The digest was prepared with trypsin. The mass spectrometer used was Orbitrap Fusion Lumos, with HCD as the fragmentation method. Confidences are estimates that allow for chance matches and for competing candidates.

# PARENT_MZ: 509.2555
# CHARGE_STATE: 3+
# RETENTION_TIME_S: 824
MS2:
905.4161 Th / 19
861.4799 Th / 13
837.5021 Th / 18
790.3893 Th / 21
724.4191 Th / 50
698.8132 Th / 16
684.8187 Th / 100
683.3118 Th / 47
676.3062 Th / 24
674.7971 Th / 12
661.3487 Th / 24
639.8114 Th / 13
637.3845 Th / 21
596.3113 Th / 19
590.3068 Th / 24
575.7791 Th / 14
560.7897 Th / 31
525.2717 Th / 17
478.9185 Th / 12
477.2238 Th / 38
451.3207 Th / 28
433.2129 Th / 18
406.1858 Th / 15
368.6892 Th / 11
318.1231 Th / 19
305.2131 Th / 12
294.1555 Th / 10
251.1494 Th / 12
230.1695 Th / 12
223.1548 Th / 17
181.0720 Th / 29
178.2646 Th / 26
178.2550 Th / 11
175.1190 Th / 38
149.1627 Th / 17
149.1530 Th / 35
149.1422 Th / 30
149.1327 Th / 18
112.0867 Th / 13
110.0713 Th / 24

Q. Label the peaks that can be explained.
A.
mz,ion
112.0867,imm(R-NH3)
175.1190,y1+
305.2131,tag ion
318.1231,y2-NH3+
368.6892,b3++
406.1858,y3+
433.2129,b4++
477.2238,y4+
525.2717,b6++
560.7897,b7++
590.3068,y5+
596.3113,b8++
661.3487,y6+
790.3893,y7+
905.4161,y8+

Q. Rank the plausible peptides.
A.
1. (+304.21)-C(+57.02)RDEAIAAC(+57.02)R	99%

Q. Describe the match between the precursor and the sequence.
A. The mass error is -1.0 ppm, as the calculated m/z is 509.2560.

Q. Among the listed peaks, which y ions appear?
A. y1, y3, y4, y5, y6, y7 and y8.

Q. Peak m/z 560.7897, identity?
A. The peak at m/z 560.7897 comes from b7++, that is, the first 7 residues (CRDEAIA), charge 2+.

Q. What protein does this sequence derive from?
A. Methionine aminopeptidase 1D, mitochondrial (Metap1d, Q9CPW9), residues 213 to 222.